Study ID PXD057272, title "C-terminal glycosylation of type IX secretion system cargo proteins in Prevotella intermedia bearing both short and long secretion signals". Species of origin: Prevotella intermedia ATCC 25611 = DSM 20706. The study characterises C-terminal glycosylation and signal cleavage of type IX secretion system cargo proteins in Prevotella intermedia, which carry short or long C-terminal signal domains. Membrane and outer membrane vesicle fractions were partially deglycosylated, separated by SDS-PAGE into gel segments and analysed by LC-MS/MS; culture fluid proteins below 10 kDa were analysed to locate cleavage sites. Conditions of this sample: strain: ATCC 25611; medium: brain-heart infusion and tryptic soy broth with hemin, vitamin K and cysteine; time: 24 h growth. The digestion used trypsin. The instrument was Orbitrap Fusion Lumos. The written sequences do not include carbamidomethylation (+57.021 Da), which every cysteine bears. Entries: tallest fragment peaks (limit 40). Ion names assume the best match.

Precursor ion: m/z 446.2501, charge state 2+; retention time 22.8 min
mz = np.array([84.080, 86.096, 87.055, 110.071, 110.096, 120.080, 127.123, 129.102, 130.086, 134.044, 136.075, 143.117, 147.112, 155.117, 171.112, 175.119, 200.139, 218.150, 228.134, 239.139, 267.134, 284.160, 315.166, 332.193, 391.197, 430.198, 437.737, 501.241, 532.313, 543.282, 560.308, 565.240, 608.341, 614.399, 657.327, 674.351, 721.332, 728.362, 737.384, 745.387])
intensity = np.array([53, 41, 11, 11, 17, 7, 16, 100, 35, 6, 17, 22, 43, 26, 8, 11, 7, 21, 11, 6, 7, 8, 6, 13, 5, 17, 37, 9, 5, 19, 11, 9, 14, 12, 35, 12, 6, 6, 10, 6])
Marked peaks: y1 = 147.112 | y2 = 218.150 | y3 = 332.193 | y5 = 608.341 | y6 = 737.384 | b1 = 155.117 | b2 = 284.160 | b4 = 560.308 | b5 = 674.351 | b6 = 745.387 | y1-18 = 129.102 | y1-17 = 130.086 | y2-18 = 200.139 | y3-17 = 315.166 | b2-17 = 267.134 | b3-17 = 430.198 | b4-17 = 543.282 | b5-17 = 657.327 | b6-17 = 728.362 | a1 = 127.123 | a4 = 532.313 | precursor-17^2 = 437.737 | internal LN = 228.134 | internal YLN = 391.197 | K-17 immonium = 84.080 | L/I immonium = 86.096 | N immonium = 87.055 | Y immonium = 136.075
Proposed sequence: [Delta:H(2)C(2)]-KEYLNAK
Match confidence: 0.90
Competing matches: none found
PTMs: an acetaldehyde adduct on the N-terminus
Explained intensity: 83%
Cleavages seen: 5 of 6
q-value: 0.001
Observed mass: 890.486 Da
Order not shown by the fragments: Y3-L4